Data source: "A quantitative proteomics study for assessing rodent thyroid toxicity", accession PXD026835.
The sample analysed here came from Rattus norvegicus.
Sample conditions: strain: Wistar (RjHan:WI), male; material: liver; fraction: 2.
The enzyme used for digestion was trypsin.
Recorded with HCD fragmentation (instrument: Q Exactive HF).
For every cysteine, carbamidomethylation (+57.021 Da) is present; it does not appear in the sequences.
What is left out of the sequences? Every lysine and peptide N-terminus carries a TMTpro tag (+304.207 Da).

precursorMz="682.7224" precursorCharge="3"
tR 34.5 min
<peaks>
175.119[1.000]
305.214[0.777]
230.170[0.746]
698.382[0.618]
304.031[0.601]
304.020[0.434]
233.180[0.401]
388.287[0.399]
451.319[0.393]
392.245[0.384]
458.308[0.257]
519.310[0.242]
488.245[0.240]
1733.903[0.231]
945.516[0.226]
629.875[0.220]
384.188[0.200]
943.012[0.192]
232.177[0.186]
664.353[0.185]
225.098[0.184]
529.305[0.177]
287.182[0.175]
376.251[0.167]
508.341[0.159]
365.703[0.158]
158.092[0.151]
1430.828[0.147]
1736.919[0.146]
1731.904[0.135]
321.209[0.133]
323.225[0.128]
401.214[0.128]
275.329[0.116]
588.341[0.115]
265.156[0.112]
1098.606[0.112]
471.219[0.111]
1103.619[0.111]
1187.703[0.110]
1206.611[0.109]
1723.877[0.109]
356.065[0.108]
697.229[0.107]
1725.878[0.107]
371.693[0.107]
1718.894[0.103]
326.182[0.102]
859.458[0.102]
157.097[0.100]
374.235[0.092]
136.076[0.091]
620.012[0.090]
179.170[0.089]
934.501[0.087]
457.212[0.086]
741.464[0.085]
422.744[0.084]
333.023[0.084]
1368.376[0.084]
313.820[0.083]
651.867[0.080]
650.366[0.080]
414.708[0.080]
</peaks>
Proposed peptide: SHSSGVGKPLSPER (confident, 99%)
Modified residues: only the fixed ones | Calculated monoisotopic mass: 2045.1515 Da | Bond coverage: 8 of 13 | Stretches of unproven order: S4-V6, G7-K8, P9-L10, P12-E13
Fragment matches: 158.092 (y1-NH3) | 175.119 (y1) | 265.156 (b2++) | 305.214 (intact tag) | 371.693 (b5-H2O++) | 384.188 (y3-NH3) | 392.245 (b1) | 401.214 (y3) | 471.219 (y4-NH3) | 488.245 (y4) | 529.305 (b2) | 588.341 (a3) | 698.382 (y6) | 859.458 (b6) | 1187.703 (y8) | 1430.828 (y11)